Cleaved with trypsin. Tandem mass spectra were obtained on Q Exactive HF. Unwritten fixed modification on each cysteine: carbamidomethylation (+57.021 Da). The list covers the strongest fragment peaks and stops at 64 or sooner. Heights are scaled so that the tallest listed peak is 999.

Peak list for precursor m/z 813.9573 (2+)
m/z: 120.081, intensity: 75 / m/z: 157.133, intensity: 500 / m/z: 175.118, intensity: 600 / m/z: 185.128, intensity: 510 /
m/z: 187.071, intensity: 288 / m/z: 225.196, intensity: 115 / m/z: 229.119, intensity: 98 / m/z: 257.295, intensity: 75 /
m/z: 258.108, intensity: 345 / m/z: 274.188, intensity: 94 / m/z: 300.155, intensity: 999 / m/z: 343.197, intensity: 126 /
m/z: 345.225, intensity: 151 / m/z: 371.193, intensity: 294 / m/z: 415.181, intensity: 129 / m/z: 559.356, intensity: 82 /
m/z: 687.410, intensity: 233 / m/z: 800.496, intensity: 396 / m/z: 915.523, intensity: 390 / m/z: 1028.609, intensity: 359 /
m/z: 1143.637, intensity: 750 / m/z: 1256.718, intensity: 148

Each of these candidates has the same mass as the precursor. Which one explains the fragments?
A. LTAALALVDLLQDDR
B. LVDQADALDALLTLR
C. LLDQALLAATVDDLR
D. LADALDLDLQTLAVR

Choice D, LADALDLDLQTLAVR. Per candidate, the matched b and y ions number 1 for A, 1 for B, 1 for C and 13 for D.

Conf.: very high
Annotation: 157.133: a2+; 175.118: y1+; 185.128: b2+; 187.071: internal AD; 229.119: internal LD; 258.108: internal ADA; 274.188: y2+; 300.155: b3+; 343.197: a4+; 345.225: y3+; 371.193: b4+; 415.181: internal DALD; 559.356: y5+; 687.410: y6+; 800.496: y7+; 915.523: y8+; 1028.609: y9+; 1143.637: y10+; 1256.718: y11+